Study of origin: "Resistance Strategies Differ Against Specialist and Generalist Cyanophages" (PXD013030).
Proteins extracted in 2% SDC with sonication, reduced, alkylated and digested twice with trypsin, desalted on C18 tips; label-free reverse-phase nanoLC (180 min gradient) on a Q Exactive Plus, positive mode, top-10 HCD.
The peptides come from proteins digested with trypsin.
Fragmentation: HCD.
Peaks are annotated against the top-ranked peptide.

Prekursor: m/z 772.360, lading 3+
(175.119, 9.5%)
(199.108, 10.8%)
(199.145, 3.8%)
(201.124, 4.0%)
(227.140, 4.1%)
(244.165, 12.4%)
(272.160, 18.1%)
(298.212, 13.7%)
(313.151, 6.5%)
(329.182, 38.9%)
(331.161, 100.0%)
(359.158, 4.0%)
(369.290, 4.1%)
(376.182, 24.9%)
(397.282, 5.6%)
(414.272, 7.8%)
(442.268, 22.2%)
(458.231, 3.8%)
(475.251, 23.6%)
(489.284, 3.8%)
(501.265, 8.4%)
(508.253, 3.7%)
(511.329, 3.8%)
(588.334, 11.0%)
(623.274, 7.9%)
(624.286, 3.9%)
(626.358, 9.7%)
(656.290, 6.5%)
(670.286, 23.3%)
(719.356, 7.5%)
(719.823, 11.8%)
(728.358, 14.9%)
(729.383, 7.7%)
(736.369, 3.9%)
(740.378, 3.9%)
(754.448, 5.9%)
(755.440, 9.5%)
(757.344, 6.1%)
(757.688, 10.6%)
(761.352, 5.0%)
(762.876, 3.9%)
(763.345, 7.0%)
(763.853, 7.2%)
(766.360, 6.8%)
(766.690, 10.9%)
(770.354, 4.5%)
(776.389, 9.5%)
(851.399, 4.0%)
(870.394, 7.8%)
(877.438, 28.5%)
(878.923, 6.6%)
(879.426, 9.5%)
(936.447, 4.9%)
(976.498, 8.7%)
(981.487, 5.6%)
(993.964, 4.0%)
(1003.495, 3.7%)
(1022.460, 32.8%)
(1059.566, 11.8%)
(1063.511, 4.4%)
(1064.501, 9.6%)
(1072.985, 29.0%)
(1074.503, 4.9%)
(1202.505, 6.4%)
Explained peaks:
175.119  y1 +R
489.284  y5
776.389  y8 +GTE
877.438  y9 +T
976.498  y10 +V
878.923  y16^2+
1022.460  y19^2+ +GDD
1072.985  y20^2+ +T
272.160  b2 +[Carbamidomethyl]-IT
329.182  b3 +G
1202.505  b10
670.286  b11^2+ +H
719.823  b12^2+ +V
770.354  b13^2+ +T
244.165  a2
766.360  prec-18^3+
766.690  prec-17^3+
201.124  VT internal
879.426  y16^2+ isotope
ID: [Carbamidomethyl]-ITGDDWDRGEHVTGTEGVSAR
Match confidence: medium, 80%
Competing matches: other (very low, 20%)
Measured neutral mass: 2314.058 Da